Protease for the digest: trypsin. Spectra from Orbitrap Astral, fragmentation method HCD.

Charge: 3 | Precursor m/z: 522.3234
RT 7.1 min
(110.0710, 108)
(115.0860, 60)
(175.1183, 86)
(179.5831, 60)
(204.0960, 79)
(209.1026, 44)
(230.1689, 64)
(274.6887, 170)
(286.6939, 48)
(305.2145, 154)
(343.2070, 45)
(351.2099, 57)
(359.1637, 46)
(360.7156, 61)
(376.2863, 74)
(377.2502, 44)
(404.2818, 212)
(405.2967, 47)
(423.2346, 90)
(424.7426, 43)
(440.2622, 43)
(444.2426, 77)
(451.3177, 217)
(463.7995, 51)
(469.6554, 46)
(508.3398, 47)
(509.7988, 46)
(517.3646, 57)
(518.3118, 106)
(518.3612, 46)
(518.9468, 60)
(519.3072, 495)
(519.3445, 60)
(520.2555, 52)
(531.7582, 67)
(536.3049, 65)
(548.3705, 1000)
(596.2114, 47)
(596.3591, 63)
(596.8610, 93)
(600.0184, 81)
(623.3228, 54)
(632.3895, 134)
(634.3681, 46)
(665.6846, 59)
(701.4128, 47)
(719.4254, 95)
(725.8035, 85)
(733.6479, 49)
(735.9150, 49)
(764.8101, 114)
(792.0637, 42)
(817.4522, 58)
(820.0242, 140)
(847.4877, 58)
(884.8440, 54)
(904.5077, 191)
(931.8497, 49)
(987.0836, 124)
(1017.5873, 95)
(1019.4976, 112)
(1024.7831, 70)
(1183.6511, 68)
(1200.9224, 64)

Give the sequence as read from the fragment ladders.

Charge 3+ and m/z 522.3234 put the neutral mass of the precursor at 1563.948 Da.

b fragments, read from the N-terminus, starting with one proton (1.007):
b1 404.2818: +403.2745 = V with the terminal +304.21
b2 519.3072: +115.0254 = D
b3 632.3895: +113.0823 = L/I
b4 719.4254: +87.0359 = S
b5 847.4877: +128.0623 = Q
b6 904.5077: +57.0200 = G
b7 1017.5873: +113.0796 = L/I
From the final b ion to the whole peptide (MH+ minus water): 529.36 = possibly K(+304.21) + P

What the steps support is [TMTpro]-VDLSQGL[gap 529.36]; they leave the rest open. L is written for L/I.

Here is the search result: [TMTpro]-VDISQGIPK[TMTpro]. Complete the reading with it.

The gap of 529.36 is PK[TMTpro], calculated 529.355.
The whole peptide comes to 1563.948 Da, against 1563.948 measured.

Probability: 99%
Identified fragments: 274.69: y2++, 305.21: whole tag, 376.29: a1, 404.28: b1, 451.32: y1, 519.31: b2, 548.37: y2, 632.39: b3, 701.41: b4-H2O, 719.43: b4, 847.49: b5, 904.51: b6, 1017.59: b7